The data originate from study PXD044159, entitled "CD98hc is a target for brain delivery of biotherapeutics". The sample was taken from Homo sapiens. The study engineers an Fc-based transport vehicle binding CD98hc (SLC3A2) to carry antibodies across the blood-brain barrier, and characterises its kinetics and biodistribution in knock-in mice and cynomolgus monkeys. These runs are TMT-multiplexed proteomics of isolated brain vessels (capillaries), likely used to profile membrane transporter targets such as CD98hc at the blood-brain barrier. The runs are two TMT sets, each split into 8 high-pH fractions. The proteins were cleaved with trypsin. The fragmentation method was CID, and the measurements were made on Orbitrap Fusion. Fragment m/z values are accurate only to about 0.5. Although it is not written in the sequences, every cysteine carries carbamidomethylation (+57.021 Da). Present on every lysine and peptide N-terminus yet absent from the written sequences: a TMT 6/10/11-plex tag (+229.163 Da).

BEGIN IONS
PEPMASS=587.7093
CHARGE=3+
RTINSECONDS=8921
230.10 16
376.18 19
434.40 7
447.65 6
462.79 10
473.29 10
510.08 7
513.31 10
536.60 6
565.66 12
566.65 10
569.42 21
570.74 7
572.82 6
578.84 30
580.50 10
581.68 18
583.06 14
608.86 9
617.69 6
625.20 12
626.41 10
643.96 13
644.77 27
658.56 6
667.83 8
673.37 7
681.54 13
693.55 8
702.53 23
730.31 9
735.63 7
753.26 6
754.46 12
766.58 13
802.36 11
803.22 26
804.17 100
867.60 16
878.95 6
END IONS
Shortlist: {"GILLQLFGGTRK": "99%"}
Monoisotopic mass: 1760.1078 Da
Mass error: -1.0 ppm
Backbone bonds with an ion: 6 of 11
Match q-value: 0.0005
Protein: DNA replication licensing factor MCM4 (MCM4, P33991)
Location: 479-490
Ion assignments: 376.18 = y1; 434.40 = b6 2+; 447.65 = y6 2+; 513.31 = b3; 536.60 = b8 2+; 581.68 = parent-H2O 3+; 625.20 = y9 2+; 673.37 = y4-NH3; 681.54 = y10 2+; 693.55 = b11 2+; 754.46 = b5; 867.60 = b6